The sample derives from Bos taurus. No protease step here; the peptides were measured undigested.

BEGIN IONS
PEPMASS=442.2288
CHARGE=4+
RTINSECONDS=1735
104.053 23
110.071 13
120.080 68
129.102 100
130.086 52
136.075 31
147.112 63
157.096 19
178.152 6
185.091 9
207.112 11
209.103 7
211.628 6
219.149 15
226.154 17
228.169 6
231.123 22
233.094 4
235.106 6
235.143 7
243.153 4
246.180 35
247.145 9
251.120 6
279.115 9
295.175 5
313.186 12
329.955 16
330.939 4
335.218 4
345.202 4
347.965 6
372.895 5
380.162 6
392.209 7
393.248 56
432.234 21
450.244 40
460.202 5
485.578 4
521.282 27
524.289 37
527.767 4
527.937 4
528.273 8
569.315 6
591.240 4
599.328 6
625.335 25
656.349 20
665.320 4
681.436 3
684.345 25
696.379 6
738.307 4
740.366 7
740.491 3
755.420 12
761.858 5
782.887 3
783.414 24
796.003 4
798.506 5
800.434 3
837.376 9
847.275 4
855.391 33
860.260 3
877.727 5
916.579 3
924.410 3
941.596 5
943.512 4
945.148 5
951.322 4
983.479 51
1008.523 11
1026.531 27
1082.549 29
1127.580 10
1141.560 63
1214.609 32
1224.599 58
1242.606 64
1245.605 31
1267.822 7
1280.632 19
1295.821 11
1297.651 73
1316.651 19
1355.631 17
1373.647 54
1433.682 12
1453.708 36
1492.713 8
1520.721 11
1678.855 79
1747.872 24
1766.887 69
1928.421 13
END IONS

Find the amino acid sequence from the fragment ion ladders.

For precursor m/z 442.2288 and charge 4+: neutral mass 1764.886 Da.

Starting from water plus a proton (19.018), the y series reads from the C-terminus:
y1 147.112: +128.094 = K
y2 246.180: +99.068 = V
y3 393.248: +147.068 = F
y4 524.289: +131.041 = M
y5 625.335: +101.046 = T
y6 740.366: +115.031 = D
y7 855.391: +115.025 = D
y8 983.479: +128.088 = K
y9 1082.549: +99.070 = V
y10 1245.605: +163.056 = Y
y11 1316.651: +71.046 = A
y12 1453.708: +137.057 = H
y14 1678.855: +225.147 = a gap, perhaps K + P
Delta (MH+ - last y): 87.04 = S

Series: b; read from: N-terminus; start: a proton (1.007):
b2 185.091: +184.084 = a gap, perhaps P + S
b3 313.186: +128.095 = K
b4 450.244: +137.058 = H
b5 521.282: +71.038 = A
b6 684.345: +163.063 = Y
b7 783.414: +99.069 = V
b9 1026.531: +243.117 = a gap, perhaps D + K, or G + W, or R + S
b10 1141.560: +115.029 = D
b11 1242.606: +101.046 = T
b12 1373.647: +131.041 = M
b13 1520.721: +147.074 = F
Subtracting water and the last b ion from MH+: 227.16 = a gap, perhaps K + V

From b 185.091, y 1678.855 and the neutral mass: 97.05 = P

The matching peptide is SPKHAYVKDDTMFVK; 1764.887 Da is its calculated mass.

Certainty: 99%
Peak annotations: 104.053 imm. M | 110.071 imm. H | 120.080 imm. F | 129.102 y1-H2O | 130.086 y1-NH3 | 136.075 imm. Y | 147.112 y1 | 157.096 b3++ | 185.091 b2 | 207.112 int AY-CO | 209.103 int HA | 219.149 int FV-CO | 226.154 int PK | 228.169 y2-H2O | 233.094 int TM | 235.106 int AY | 246.180 y2 | 247.145 int FV | 251.120 int MF-CO | 279.115 int MF | 295.175 b3-H2O | 313.186 b3 | 380.162 int TMF | 392.209 b7++ | 393.248 y3 | 432.234 b4-H2O | 450.244 b4 | 460.202 int KDDT | 521.282 b5 | 524.289 y4 | 527.937 y13+++ | 528.273 y13+++ iso1 | 625.335 y5 | 656.349 a6 | 684.345 b6 | 696.379 int PKHAYV | 740.366 y6 | 755.420 a7 | 782.887 y13-NH3++ | 783.414 b7 | 837.376 y7-H2O | 855.391 y7 | 983.479 y8 | 1008.523 b9-H2O | 1026.531 b9 | 1082.549 y9 | 1141.560 b10 | 1214.609 a11 | 1224.599 b11-H2O | 1242.606 b11 | 1245.605 y10 | 1316.651 y11 | 1355.631 b12-H2O | 1373.647 b12 | 1453.708 y12 | 1492.713 a13 | 1520.721 b13 | 1678.855 y14